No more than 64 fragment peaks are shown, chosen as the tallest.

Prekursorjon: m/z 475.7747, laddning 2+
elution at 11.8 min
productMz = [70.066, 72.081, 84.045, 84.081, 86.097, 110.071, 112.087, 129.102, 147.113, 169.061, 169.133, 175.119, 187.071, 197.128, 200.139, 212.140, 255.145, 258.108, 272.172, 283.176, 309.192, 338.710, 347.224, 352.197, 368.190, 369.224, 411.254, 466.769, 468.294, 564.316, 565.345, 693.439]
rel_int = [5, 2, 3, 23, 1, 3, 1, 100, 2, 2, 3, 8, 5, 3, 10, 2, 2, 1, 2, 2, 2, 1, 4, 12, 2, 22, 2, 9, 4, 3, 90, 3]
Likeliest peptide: EGAKPVPPR
Est. probability: 0.99
Molecular formula: C42H71N13O12
Calculated mass: 949.5345 Da
Mass error: +0.3 ppm
Backbone bonds with an ion: 8 of 8
Protein match: Uncharacterized protein (MEDL_54543, A0A8S3U979)
Location: 407-415
Taxon: Mytilus edulis
Observed mass: 949.535 Da
Assignments:
  70.07 immonium P
  72.08 immonium V
  84.05 immonium E-H2O
  84.08 immonium K-NH3
  112.09 immonium R-NH3
  169.06 b2-H2O
  169.13 int(PV-CO)
  175.12 y1
  187.07 b2
  197.13 int(PV)
  200.14 int(AK)
  255.15 y2-NH3
  258.11 b3
  272.17 y2
  283.18 y5++
  338.71 y6-NH3++
  347.22 y6++
  352.20 y3-NH3
  368.19 b4-H2O
  369.22 y3
  411.25 y8++
  466.77 precursor-H2O++
  468.29 y4
  564.32 b6-H2O
  565.35 y5
  693.44 y6

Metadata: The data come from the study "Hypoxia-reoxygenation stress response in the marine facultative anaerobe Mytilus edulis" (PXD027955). This one is from Mytilus edulis. Conditions of this sample: material: digestive gland mitochondria; extract: phosphoprotein enrichment; treatment: hypoxia-reoxygenation (10 min anoxia, 15 min reoxygenation). Protease for the digest: trypsin. Spectra from Q Exactive.